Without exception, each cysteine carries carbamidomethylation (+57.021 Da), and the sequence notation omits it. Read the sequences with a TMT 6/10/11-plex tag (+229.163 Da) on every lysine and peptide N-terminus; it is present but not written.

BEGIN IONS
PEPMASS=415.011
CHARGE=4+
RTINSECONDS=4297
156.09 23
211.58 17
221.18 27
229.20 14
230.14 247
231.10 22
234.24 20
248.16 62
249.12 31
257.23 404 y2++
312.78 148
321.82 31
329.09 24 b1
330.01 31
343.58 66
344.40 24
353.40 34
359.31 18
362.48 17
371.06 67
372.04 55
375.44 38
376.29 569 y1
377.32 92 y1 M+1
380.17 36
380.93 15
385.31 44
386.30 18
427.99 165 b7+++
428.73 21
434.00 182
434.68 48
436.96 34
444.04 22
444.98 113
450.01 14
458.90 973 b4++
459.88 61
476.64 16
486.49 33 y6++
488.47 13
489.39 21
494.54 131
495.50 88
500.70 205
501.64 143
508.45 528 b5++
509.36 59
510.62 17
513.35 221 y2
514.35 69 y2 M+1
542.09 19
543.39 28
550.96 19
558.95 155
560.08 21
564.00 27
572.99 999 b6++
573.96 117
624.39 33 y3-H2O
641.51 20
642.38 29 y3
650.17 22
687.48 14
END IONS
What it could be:
1) VKTEVEHK (prob. 0.99)
Chemical formula: C66[13C]12H132N15[15N]3O20; Calculated mass: 1656.0179 Da; Share of listed intensity explained: 60%; Stretches of unproven order: T3-E4

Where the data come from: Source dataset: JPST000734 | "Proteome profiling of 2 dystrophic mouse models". Species: Mus musculus. The protease used was trypsin. Spectra were acquired by CID fragmentation; the instrument was Q Exactive. Fragment masses are of low resolution, good to about 0.5 m/z.